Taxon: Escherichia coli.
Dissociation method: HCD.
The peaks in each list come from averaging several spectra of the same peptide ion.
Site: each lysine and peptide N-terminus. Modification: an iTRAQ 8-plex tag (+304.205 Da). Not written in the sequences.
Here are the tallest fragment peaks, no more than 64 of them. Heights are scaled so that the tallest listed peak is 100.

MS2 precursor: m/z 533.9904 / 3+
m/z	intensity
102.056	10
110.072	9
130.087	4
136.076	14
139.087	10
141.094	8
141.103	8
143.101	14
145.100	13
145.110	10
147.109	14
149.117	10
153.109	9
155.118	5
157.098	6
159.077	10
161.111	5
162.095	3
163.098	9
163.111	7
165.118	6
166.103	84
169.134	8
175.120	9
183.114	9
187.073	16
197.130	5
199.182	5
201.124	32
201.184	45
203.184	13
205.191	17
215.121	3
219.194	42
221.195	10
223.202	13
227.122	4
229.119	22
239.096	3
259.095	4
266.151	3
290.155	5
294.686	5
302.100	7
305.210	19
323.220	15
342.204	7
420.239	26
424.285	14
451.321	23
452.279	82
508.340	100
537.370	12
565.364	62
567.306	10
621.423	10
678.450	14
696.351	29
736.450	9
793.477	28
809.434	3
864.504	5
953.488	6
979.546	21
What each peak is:
y1 +K	451.32
y2 +G	508.34
y3 +L	621.42
y4 +N(deam)	736.45
b1 +F	452.28
b2 +L	565.36
b3 +L	678.45
b4 +D	793.48
b5 +A	864.50
b6 +N(deam)	979.55
a1	424.29
a2	537.37
int DAN(deam)	302.10
int LLD	342.20
intact tag	305.21
Putative IDs:
1. FLLDAN(deam)LGK - 0.99
Molecular formula: C60[13C]14H122N16[15N]2O20
Share of listed intensity explained: 40%
Species: Escherichia coli
Order not fixed by the main ion series: none